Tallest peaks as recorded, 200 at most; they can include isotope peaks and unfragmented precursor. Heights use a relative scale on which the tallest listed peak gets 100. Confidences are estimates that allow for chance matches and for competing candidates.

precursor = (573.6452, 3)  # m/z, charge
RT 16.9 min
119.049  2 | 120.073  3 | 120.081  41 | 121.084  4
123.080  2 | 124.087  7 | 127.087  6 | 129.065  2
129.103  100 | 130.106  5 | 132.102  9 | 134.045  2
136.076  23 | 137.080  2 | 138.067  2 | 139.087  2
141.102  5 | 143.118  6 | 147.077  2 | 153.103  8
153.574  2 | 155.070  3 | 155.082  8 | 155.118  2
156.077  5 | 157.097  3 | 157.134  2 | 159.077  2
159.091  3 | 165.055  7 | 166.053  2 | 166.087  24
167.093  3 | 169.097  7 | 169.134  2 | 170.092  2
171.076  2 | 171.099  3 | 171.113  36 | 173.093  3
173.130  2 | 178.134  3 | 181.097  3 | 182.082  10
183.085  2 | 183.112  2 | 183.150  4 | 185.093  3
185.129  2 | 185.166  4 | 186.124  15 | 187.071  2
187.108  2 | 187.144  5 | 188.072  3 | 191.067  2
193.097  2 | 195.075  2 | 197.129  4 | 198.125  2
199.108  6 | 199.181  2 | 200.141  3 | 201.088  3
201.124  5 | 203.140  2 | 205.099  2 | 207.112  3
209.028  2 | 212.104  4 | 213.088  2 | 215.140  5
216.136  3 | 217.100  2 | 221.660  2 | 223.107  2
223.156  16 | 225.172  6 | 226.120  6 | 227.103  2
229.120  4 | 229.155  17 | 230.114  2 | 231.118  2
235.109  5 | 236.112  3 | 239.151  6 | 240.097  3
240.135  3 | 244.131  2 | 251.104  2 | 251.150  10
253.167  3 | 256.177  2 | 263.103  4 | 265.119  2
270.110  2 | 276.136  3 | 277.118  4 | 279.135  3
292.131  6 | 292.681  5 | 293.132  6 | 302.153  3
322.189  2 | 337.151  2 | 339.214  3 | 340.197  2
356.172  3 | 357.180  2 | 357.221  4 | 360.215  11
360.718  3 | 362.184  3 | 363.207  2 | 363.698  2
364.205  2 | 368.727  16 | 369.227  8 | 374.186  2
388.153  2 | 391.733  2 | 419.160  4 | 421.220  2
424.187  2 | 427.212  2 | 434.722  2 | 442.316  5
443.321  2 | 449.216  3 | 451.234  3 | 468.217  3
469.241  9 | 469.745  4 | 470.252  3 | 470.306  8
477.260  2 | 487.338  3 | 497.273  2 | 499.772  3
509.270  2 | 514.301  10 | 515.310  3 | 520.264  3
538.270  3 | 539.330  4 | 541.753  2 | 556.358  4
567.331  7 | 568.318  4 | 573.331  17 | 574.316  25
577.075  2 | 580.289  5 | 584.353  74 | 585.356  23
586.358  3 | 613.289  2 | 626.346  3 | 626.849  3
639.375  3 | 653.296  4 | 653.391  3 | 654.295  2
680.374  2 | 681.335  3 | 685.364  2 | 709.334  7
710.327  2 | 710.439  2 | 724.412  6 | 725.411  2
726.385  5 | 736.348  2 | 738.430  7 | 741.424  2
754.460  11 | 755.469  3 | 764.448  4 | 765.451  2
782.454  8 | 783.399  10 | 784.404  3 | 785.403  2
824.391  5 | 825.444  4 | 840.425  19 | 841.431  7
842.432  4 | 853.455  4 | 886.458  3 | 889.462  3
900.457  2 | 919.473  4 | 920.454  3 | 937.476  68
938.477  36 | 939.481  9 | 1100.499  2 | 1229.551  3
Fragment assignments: y(1)+ +L (132.102); y(2)+ +P (229.155); y(4)+ +RE (514.301); y(6)+ +PD (726.385); y(6)++ (363.698); y(7)+ +G (783.399); y(8)+ +G (840.425); y(9)+ +P (937.476); y(9)++ (469.241); b(2)+ +VR (256.177); b(3)+ +T (357.221); b(4)+ +I (470.306); b(5)+ +N (584.353); b(5)++ (292.681); b(7)+ +PT (782.454); b(7)++ (391.733); b(10)++ +PGG (497.273); y(9)-H2O+ (919.473); y(9)-NH3+ (920.454); b(2)-NH3+ (239.151); b(2)-NH3++ (120.081); b(3)-H2O+ (339.214); b(3)-NH3+ (340.197); b(5)-NH3+ (567.331); b(7)-H2O+ (764.448); a(4)+ (442.316); a(5)+ (556.358); a(7)+ (754.460); int. PGG (212.104); int. GPD (270.110); int. PGGPD (424.187); int. PGGPDR (580.289); a(4)+ 13C (443.321); y(9)++ 13C (469.745); b(5)+ 13C (585.356); b(5)+ 13C2 (586.358); a(7)+ 13C (755.469); b(7)-H2O+ 13C (765.451); y(7)+ 13C (784.404); y(7)+ 13C2 (785.403); y(8)+ 13C (841.431); y(8)+ 13C2 (842.432); y(9)+ 13C (938.477); y(9)+ 13C2 (939.481)
Call: VRTINPTPGGPDREPL
P(correct): 99%
Other contenders: none
Calculated mass: 1717.9111 Da; Error: +1.5 ppm; Intensity explained: 37%; Protein match: Putative Universal stress protein UspA (NITMOv2_3819, A0A0K2GH77); Residues: 173-188; Protein's organism: Nitrospira moscoviensis; Precursor neutral mass: 1717.914 Da

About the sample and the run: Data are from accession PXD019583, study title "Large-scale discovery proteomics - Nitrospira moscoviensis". Organism(s): Nitrospira moscoviensis. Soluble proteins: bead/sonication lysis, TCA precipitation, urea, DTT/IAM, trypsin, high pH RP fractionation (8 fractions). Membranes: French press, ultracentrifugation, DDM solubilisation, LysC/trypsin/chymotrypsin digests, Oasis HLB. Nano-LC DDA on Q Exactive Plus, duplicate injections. Conditions of this sample: strain: M-1; genome: NZ_CP011801.1; material: cells; medium: NOB mineral salts medium with nitrite; setting: membrane bioreactor, steady state; extract: membrane protein fraction (DDM solubilised). Proteins were subjected to digestion with chymotrypsin.